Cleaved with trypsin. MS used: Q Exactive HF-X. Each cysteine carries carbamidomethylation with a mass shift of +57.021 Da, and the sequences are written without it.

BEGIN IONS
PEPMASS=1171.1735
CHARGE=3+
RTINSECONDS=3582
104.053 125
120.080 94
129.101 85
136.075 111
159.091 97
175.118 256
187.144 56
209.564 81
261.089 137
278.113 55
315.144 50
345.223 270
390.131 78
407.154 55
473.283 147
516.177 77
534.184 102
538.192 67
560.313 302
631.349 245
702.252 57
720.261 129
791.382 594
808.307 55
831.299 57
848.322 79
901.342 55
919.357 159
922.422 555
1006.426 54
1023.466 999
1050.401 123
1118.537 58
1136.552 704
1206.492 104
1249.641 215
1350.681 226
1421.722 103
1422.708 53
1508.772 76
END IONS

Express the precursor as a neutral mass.
A neutral mass of 3510.499 Da follows from (m/z − 1.00728) × 3.

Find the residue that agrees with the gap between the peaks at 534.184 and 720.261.
The residue mass of tryptophan (W) is 186.079, which matches the gap of 186.077.

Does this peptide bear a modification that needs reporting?
No modification to report.

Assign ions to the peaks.
y1 175.118, y3 345.223, y4 473.283, y5 560.313, y6 631.349, y7 791.382, y8 922.422, y9 1023.466, y10 1136.552, y11 1249.641, y12 1350.681, y13 1421.722, b5 534.184, b6 720.261, b7 848.322, b8 919.357, b9 1050.401, b11 1206.492, y10-H2O 1118.537, b5-H2O 516.177, b6-H2O 702.252, b7-NH3 831.299, b8-H2O 901.342, int(ME) 261.089, int(NY) 278.113, int(WQ) 315.144, int(MEE) 390.131, int(NYE) 407.154, int(MNYE) 538.192, Imm-M 104.053, Imm-Y 136.075, Imm-W 159.091

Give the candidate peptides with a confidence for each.
#1 GSMEEWQAMGVMNYEMESATLLTMCASQGLR: 99%